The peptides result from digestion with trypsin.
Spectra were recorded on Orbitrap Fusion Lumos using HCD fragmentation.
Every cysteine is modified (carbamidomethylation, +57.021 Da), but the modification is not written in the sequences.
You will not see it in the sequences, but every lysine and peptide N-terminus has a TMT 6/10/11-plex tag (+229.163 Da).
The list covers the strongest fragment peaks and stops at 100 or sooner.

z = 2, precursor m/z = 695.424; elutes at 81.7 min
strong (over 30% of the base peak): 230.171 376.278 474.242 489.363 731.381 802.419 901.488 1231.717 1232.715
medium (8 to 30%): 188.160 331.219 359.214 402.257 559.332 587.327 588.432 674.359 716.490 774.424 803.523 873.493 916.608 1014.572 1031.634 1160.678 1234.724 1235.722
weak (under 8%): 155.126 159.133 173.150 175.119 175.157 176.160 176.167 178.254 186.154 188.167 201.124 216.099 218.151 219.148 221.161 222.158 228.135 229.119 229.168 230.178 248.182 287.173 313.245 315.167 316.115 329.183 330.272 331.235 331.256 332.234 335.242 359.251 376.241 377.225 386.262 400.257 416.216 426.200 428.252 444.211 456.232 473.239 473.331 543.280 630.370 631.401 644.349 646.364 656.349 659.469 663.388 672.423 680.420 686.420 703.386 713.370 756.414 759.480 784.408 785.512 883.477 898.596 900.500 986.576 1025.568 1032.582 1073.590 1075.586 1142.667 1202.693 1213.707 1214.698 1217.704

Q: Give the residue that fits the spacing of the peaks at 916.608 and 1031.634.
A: The separation is 115.026, consistent with aspartate (D) at residue mass 115.027.

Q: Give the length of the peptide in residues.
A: It contains 9 residues.

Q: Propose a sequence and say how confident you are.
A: EDLSGAVLK (0.99)

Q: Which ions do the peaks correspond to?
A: internal LS = 201.124, internal SGA = 216.099, internal GAV = 228.135, internal DL = 229.119, tag ion = 230.171, internal SGAV = 315.167, internal LSGA = 329.183, a1 = 331.219, b1 = 359.214, y1-NH3 = 359.251, y1 = 376.278, b2-H2O = 456.232, b2 = 474.242, y2 = 489.363, a3 = 559.332, b3 = 587.327, y3 = 588.432, a4 = 646.364, b4-H2O = 656.349, y4 = 659.469, b4 = 674.359, parent-H2O^2 = 686.420, a5 = 703.386, b5-H2O = 713.370, y5 = 716.490, b5 = 731.381, a6 = 774.424, b6-H2O = 784.408, y6-H2O = 785.512, b6 = 802.419, y6 = 803.523, a7 = 873.493, b7-H2O = 883.477, y7-H2O = 898.596, b7 = 901.488, y7 = 916.608, a8 = 986.576, b8 = 1014.572, y8 = 1031.634

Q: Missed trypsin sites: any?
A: No.

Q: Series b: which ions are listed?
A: b1, b2, b3, b4, b5, b6, b7 and b8.

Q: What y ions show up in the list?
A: y1, y2, y3, y4, y5, y6, y7 and y8.